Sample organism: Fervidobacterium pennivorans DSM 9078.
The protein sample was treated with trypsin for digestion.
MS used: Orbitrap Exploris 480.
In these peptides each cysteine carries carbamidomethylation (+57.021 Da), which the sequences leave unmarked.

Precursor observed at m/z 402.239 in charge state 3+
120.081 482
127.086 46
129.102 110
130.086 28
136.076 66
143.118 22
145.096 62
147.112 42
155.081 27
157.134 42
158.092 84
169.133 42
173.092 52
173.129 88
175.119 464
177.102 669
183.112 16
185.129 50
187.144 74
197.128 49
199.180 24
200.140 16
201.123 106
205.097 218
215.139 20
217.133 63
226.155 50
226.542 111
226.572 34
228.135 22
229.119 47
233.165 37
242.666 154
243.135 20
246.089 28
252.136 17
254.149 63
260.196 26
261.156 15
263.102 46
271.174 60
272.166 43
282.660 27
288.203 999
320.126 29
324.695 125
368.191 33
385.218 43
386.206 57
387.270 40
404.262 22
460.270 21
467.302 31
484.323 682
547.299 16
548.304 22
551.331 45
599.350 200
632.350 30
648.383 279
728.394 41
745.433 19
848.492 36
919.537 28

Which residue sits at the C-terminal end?
R, that is, arginine.

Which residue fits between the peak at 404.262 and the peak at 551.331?
Here the gap is 147.069, a match for phenylalanine (F) with its residue mass of 147.068.

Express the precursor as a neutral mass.
Result 1203.695 Da; calc: (m/z − 1.00728) × 3.

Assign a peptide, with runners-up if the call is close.
ATLASIPFTKR
Conf.: 99%

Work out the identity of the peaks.
imm F at 120.08; y1 at 175.12; y5 at 648.38; y5(2+) at 324.70; y1-NH3 at 158.09; a2 at 145.10; b2 at 173.09; y4 at 551.33; y7 at 848.49; y8 at 919.54; b2-H2O at 155.08; y3 at 404.26; y8(2+) at 460.27
Likely interfering peptide: GFDPVLR, charge 2, m/z 402.22; its peaks: b2 at 205.10; y2 at 288.20; b3 at 320.13; y3 at 387.27; y4 at 484.32; y5 at 599.35